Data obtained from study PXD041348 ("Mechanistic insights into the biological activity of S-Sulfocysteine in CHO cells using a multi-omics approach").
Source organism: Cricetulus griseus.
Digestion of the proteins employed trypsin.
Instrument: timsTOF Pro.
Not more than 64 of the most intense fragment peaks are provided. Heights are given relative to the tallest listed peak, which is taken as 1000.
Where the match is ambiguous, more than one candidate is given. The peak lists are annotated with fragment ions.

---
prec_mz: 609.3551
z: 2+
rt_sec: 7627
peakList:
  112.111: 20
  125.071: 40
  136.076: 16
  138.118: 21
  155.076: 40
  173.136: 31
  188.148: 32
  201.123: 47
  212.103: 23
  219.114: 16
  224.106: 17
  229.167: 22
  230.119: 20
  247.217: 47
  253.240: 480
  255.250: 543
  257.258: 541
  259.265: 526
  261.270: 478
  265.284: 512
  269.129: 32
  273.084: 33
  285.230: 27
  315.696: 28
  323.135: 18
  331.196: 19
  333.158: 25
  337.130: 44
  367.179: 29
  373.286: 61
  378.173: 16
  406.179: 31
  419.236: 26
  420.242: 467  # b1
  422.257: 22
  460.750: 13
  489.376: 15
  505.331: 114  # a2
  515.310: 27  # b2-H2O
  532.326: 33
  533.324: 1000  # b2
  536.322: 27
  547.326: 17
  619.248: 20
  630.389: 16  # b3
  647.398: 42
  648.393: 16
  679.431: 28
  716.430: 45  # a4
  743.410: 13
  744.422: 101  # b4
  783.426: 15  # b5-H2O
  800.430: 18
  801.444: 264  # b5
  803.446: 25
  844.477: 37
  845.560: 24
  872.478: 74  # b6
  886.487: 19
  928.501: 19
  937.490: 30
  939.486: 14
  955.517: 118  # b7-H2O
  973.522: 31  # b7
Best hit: (+304.21)-DIPNGATLL (confidence 99%)
Modifications: a TMTpro tag on the N-terminus
Explained intensity: 35%
Bonds covered: 7 of 8
Observed mass: 1216.696 Da
Termini: one end was not made by the enzyme
Stretches of unproven order: none